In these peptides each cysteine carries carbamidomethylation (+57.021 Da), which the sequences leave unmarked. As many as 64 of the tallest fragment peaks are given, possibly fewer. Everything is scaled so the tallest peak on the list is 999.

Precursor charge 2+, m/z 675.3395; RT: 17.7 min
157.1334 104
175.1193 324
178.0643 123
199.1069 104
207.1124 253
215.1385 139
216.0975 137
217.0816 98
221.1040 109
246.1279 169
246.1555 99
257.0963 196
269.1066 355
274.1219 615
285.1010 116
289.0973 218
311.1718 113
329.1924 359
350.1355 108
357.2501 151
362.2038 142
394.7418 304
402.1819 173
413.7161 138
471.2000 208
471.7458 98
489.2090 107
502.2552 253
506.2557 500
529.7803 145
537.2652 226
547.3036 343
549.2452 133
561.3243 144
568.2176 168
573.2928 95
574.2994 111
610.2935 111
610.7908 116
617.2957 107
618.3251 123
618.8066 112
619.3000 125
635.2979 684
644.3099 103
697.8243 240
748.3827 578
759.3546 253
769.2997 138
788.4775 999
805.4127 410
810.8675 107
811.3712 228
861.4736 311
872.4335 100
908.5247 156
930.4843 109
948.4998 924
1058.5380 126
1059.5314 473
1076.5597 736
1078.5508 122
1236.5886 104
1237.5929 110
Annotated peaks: 362.20 [y3+ +NTK]; 506.26 [y5+ +GS]; 635.30 [y6+ +E]; 748.38 [y7+ +I]; 861.47 [y8+ +L]; 948.50 [y9+ +S]; 1076.56 [y10+ +Q]; 1236.59 [y11+ +C]; 274.12 [b2+ +IC]; 402.18 [b3+ +Q]; 489.21 [b4+ +S]; 617.30 [y6-H2O+]; 930.48 [y9-H2O+]; 1058.54 [y10-H2O+]; 1059.53 [y10-NH3+]; 529.78 [y10-H2O++]; 471.20 [b4-H2O+]; 246.13 [a2+]; 216.10 [int QS]; 289.10 [int CQ]; 1237.59 [y11+ iso1]
Call: ICQSLIEGSNTK
Estimated probability: 99%
Elemental formula: C55H96N16O21S
Theoretical neutral mass: 1348.6657 Da
Precursor error: -0.9 ppm
Share of listed intensity explained: 45%
Cleavages seen: 8 of 11
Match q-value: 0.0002
Order not shown by the fragments: G8-S9, N10-K12

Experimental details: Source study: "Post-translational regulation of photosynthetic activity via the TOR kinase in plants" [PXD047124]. Origin (species): Nicotiana benthamiana. Proteolytic enzyme: trypsin. The instrument was Q Exactive, and the fragmentation method was HCD.